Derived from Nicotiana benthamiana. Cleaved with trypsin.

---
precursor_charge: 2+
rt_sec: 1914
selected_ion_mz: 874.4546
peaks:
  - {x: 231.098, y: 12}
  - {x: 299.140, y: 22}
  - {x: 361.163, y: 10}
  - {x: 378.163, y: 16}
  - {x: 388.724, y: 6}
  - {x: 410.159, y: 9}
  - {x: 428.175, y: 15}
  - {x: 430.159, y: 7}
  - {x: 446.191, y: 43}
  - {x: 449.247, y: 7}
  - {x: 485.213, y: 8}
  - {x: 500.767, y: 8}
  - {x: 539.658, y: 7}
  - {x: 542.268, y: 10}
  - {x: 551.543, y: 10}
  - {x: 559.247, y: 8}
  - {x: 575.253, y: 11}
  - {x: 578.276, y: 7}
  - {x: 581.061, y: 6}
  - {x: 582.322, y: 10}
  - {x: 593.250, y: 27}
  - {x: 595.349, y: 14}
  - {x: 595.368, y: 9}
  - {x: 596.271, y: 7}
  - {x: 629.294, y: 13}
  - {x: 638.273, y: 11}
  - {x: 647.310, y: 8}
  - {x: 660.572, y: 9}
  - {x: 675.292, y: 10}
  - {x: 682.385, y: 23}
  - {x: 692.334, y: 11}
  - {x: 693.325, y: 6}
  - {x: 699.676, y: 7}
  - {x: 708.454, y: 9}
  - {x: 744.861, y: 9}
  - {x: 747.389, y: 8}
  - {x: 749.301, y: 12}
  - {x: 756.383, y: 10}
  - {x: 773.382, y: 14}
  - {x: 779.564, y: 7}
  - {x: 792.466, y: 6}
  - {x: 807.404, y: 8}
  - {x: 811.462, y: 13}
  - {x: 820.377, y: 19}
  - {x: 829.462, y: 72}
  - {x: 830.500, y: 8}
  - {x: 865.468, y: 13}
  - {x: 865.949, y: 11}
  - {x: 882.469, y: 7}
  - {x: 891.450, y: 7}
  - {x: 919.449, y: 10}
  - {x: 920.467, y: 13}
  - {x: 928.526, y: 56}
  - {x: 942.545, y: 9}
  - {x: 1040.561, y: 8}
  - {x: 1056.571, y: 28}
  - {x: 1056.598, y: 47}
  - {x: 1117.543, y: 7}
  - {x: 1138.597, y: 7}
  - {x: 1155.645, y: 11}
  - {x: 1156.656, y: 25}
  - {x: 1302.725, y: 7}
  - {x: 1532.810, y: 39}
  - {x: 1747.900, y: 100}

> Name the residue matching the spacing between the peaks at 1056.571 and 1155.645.
The two peaks differ by 99.074; this matches valine (V), residue mass 99.068.

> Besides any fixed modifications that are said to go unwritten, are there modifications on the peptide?
None.

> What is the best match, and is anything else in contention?
  TNTEFVQVFSPTHLK [99%]

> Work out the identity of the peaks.
595.349 y5 | 682.385 y6 | 829.462 y7 | 928.526 y8 | 1056.571 y9 | 1155.645 y10 | 1302.725 y11 | 1532.810 y13 | 446.191 b4 | 593.250 b5 | 692.334 b6 | 820.377 b7 | 919.449 b8 | 744.861 b13(2+) | 811.462 y7-H2O | 299.140 b3-H2O | 428.175 b4-H2O | 575.253 b5-H2O | 675.292 b6-NH3 | 891.450 a8 | 865.949 parent-NH3(2+) | 1747.900 parent | 231.098 int. TE | 378.163 int. TEF | 449.247 int. PTHL